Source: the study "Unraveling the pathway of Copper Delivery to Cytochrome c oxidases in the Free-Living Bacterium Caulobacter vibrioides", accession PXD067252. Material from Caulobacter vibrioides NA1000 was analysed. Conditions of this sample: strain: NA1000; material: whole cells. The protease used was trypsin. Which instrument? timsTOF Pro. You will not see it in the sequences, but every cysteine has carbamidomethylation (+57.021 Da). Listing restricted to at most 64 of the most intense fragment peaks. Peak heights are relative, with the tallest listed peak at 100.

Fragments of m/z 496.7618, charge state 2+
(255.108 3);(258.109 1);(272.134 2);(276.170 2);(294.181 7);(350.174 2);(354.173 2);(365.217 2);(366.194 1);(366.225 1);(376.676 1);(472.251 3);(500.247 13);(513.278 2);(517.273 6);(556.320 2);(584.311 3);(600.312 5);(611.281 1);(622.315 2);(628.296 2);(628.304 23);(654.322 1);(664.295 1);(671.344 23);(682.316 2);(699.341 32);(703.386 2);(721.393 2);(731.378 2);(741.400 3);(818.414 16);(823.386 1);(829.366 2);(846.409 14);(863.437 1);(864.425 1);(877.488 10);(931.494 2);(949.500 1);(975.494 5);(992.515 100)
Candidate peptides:
1. DRVEQAFK (0.99)
Mods: none | Molecular formula: C43H69N13O14 | Share of listed intensity explained: 87% | Backbone bonds with an ion: 7 of 7 | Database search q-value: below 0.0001 | Protein: Lipoprotein (CCNA_02379, A0A0H3CBX8) | Residues: 148-155 | Taxon: Caulobacter vibrioides | Neutral mass: 991.509 Da | Order taken from the database: none
Assigned peaks: b2-NH3 255.108, b2 272.134, y2-H2O 276.170, y2 294.181, b6++ 350.174, b3-NH3 354.173, y3 365.217, a4 472.251, b4 500.247, int RVEQ 513.278, a5 600.312, b5-NH3 611.281, y5 622.315, b5 628.304, a6 671.344, b6-NH3 682.316, b6 699.341, y6 721.393, a7 818.414, b7 846.409, y7 877.488, parent 992.515